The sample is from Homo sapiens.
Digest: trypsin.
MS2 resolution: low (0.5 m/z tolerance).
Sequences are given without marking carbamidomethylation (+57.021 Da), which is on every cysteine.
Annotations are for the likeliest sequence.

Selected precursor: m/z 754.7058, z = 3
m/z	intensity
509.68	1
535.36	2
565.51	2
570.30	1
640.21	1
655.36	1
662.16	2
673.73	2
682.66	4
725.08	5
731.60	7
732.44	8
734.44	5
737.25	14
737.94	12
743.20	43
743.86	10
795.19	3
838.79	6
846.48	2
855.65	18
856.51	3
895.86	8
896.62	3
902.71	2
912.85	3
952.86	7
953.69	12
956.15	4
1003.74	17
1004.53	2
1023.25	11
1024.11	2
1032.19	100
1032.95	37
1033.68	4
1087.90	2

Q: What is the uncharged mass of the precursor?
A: 2261.096 Da, i.e. (m/z − 1.00728) × 3.

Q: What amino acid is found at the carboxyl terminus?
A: K (lysine).

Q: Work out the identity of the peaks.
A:
mz,ion
737.25,y12^2
795.19,y13^2 +D
895.86,y15^2 +NS
952.86,y16^2 +D
1003.74,y17^2 +T
1032.19,y18^2 +G
1023.25,y18-H2O^2

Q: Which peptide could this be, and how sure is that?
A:
* AQGTDNSDQSEICKLQNIIK | 0.99

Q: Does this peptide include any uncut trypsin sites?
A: missed=1; after K14.

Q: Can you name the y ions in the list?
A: y12, y13, y15, y16, y17 and y18.

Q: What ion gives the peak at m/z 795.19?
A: m/z 795.19 corresponds to y13^2, i.e. the last 13 residues (DQSEICKLQNIIK), charge 2+.

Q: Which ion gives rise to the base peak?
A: The annotation at m/z 1032.19 is y18^2, which stands for the last 18 residues (GTDNSDQSEICKLQNIIK), charge 2+.